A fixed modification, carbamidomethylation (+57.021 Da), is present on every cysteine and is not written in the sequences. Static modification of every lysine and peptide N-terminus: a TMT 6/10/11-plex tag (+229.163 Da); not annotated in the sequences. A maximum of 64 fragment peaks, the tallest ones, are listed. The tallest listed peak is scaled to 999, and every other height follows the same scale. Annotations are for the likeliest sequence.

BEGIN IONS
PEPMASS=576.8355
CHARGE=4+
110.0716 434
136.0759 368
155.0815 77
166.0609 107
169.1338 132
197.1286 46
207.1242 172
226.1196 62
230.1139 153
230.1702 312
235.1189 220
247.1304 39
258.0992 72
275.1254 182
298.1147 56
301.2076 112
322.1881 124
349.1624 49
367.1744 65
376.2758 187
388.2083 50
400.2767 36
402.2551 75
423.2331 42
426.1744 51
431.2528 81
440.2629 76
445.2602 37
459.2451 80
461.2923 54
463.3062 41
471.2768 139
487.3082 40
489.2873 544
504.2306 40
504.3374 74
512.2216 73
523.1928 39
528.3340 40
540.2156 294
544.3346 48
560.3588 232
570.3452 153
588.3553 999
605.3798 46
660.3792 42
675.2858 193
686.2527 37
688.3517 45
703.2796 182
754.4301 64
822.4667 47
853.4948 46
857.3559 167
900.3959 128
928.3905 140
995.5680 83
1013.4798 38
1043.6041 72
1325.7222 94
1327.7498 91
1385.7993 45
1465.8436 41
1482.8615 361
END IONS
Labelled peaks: [(376.28, "y(1) +K"), (504.34, "y(2) +Q"), (605.38, "y(3) +T"), (1043.60, "y(7)"), (1385.80, "y(10) +VSR"), (1482.86, "y(11) +P"), (301.21, "b(1) +A"), (402.26, "b(2) +T"), (489.29, "b(3) +S"), (588.36, "b(4) +V"), (822.47, "b(6) +PH"), (487.31, "y(2)-NH3"), (1465.84, "y(11)-NH3"), (471.28, "b(3)-H2O"), (570.35, "b(4)-H2O"), (461.29, "a(3)"), (560.36, "a(4)"), (169.13, "internal VP-CO"), (197.13, "internal VP"), (207.12, "internal PH-CO"), (230.11, "internal TQ"), (235.12, "internal PH"), (440.26, "internal PVSR"), (110.07, "imm(H)"), (230.17, "whole tag")]
Possible peptides:
* ATSVPHPVSRPLNNTQK (prob. 0.99)
Modified residues: only the fixed ones | Precursor mass error: +0.6 ppm | Bonds covered: 10 of 16 | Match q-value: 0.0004 | From protein: Aurora kinase A (AURKA, O14965) | Taxon: Homo sapiens | Specificity: one end was not made by the enzyme

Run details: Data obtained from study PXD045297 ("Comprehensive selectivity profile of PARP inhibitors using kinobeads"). The origin of the sample is Homo sapiens. Kinobeads competition pull-down with PARP inhibitors (olaparib, talazoparib, niraparib) in a lysate mix of human cell lines and placenta, in a 9-point dose-response with TMT quantification. The aim is to find kinase off-targets of each inhibitor. Sample details: material: lysate mix of HEK293, K-562, HepG2 cells and placenta; method: kinobeads pull-down, TMT labelled. The protein sample was treated with trypsin for digestion.